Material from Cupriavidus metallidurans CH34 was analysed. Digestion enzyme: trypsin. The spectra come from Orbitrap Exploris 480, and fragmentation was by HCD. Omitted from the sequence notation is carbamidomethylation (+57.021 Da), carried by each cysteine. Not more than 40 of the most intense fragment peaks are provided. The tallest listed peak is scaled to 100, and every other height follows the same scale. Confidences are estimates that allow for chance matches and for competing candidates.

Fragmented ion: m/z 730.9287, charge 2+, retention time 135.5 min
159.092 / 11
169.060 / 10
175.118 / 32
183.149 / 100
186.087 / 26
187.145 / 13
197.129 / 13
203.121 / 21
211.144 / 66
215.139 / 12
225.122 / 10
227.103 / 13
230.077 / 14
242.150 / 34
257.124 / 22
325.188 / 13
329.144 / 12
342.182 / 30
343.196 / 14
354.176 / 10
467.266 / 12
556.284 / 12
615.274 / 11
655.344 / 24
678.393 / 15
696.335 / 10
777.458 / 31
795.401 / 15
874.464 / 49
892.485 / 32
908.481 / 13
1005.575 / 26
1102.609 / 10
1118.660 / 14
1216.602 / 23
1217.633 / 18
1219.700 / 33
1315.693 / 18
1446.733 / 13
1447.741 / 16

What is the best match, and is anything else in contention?
LQTLLDVGLGYIR
Match confidence: 99%

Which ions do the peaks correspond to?
y1 at 175.118; b2-NH3 at 225.122; b2 at 242.150; b3-H2O at 325.188; b3 at 343.196; y6 at 678.393; y7 at 777.458; y8-H2O at 874.464; y8 at 892.485; y9 at 1005.575; y10 at 1118.660; y11 at 1219.700

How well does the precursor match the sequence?
Error in ppm: +2.0 (calculated m/z 730.9272).